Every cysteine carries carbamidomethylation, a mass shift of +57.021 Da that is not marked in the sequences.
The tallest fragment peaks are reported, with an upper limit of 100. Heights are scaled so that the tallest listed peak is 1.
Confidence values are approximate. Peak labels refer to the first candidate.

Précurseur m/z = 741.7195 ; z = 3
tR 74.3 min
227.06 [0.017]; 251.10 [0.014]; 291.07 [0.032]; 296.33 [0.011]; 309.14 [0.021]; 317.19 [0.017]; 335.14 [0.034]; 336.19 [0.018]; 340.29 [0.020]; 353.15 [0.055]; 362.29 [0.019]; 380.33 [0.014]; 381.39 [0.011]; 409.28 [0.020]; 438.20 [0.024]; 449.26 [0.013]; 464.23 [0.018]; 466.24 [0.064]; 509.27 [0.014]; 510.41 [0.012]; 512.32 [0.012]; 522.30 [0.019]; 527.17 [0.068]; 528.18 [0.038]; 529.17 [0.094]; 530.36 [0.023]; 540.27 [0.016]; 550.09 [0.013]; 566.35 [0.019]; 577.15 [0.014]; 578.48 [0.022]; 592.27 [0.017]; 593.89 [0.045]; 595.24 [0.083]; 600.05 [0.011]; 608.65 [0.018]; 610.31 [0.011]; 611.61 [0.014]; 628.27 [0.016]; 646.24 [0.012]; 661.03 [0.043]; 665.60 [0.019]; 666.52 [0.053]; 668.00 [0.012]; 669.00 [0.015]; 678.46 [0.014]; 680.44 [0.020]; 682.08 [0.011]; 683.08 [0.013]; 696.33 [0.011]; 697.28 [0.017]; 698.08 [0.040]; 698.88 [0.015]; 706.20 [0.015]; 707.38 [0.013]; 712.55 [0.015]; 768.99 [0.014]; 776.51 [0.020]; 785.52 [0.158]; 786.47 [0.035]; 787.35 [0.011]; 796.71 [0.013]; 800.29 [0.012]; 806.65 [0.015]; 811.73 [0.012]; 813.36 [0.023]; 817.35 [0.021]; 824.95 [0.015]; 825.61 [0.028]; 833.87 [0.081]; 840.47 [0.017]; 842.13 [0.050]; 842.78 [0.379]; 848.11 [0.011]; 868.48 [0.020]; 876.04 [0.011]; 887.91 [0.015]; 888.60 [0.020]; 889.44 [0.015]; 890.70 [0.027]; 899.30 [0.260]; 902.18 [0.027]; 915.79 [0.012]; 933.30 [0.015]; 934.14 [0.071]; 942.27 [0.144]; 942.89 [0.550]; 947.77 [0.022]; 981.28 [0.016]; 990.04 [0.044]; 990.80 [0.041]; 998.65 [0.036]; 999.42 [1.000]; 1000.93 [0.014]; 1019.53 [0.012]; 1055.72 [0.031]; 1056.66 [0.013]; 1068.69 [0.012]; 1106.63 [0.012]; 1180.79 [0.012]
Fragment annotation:
999.42  y19++
942.89  y18++
842.78  y16++
899.30  y17++
785.52  y15++
595.24  y11-H2O++
833.87  y16-NH3++ or y16-H2O++
666.52  y19+++
990.04  y19-H2O++
1055.72  y20++
817.35  y7
340.29  b3
776.51  y15-H2O++
Potential peptides:
  ILLSLNSSTSTSSDASRLKNE (prob. 0.99)
Mods: none
Molecular formula: C91H159N27O37
Calculated mass: 2222.1390 Da
Share of listed intensity explained: 57%
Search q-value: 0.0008
Protein match: Nucleoporin alm1 (alm1, Q9UTK5)
Measured neutral mass: 2222.137 Da

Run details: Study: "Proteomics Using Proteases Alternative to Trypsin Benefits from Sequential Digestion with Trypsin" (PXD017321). The specimen is from Schizosaccharomyces pombe OY26. The sample: strain: oy26; material: whole cell lysate; extract: in-gel digest with GluC. The peptides result from digestion with Glu-C. Precursors were fragmented using CID; instrument: LTQ Orbitrap Elite. Low-resolution MS/MS; allow 0.5 m/z on fragment masses.